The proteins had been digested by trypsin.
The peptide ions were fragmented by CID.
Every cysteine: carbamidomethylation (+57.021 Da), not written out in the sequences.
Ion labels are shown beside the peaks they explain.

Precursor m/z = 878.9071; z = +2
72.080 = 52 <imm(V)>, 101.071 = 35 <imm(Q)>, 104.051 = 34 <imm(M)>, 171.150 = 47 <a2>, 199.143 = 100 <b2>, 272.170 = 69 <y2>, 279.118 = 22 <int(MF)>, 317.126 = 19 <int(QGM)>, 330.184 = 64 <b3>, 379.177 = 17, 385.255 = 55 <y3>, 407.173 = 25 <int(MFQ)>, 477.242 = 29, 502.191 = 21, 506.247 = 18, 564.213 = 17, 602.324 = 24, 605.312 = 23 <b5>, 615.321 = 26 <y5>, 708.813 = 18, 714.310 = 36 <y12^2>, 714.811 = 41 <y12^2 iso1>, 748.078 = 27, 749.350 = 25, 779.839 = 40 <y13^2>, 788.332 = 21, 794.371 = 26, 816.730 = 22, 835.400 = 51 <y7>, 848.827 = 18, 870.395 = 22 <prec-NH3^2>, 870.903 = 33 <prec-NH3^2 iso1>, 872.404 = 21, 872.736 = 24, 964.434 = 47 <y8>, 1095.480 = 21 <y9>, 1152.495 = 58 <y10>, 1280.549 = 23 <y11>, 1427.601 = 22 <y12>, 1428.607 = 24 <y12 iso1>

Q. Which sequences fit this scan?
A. VVMFQGMEGYDDIRP
Confidence: 99%

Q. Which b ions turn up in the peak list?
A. b2, b3 and b5.

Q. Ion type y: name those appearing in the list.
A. y2, y3, y5, y7, y8, y9, y10, y11, y12 and y13.